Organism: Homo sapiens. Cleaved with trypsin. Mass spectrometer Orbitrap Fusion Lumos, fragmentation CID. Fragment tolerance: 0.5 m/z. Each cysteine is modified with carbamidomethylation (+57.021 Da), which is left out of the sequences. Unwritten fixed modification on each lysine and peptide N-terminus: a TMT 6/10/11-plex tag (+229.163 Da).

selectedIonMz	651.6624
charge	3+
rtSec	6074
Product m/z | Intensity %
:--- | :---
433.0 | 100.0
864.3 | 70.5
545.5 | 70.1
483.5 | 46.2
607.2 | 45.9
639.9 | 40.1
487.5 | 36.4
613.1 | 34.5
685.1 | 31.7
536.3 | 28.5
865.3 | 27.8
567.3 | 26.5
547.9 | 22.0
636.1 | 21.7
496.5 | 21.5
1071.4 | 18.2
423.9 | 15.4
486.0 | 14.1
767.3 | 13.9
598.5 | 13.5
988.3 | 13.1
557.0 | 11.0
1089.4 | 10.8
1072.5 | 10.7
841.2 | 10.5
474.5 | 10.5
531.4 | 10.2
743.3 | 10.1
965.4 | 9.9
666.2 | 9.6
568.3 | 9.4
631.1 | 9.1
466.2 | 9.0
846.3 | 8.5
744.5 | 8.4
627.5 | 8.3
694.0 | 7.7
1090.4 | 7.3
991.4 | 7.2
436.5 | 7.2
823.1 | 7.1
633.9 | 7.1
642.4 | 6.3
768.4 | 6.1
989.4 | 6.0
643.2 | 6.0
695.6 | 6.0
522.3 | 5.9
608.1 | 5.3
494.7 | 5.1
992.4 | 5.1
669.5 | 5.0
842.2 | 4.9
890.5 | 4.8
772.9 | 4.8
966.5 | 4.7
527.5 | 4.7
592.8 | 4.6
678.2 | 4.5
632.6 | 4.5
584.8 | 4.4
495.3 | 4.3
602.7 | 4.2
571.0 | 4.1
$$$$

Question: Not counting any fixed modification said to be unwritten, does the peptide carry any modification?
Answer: Yes, the peptide bears phosphorylation on S3.

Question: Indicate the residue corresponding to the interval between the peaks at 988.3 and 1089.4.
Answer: Subtraction gives 101.1, which matches the residue mass of threonine (T) (101.0).

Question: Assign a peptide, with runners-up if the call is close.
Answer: VPS(+79.97)FTFTPTVTYQR
Certainty: very likely, 85%
Lower-ranked matches: VPSFT(+79.97)FTPTVTYQR (long shot, 10%)
Same sequence; the site is what is uncertain.

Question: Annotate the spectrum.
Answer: 466.2 (y3), 567.3 (y4), 666.2 (y5), 767.3 (y6), 864.3 (y7), 433.0 (y7^2+), 965.4 (y8), 483.5 (y8^2+), 557.0 (y9^2+), 607.2 (y10^2+), 841.2 (b5), 988.3 (b6), 1089.4 (b7), 545.5 (b7^2+), 846.3 (y7-H2O), 642.4 (b4-H3PO4), 743.3 (b5-H3PO4), 890.5 (b6-H3PO4), 991.4 (b7-H3PO4), 536.3 (b7-H2O^2+), 568.3 (y4 isotope), 768.4 (y6 isotope), 842.2 (b5 isotope), 865.3 (y7 isotope), 966.5 (y8 isotope), 989.4 (b6 isotope), 992.4 (b7-H3PO4 isotope), 1090.4 (b7 isotope)

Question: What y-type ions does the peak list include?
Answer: y3, y4, y5, y6, y7, y8, y9 and y10.

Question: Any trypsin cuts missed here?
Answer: Zero.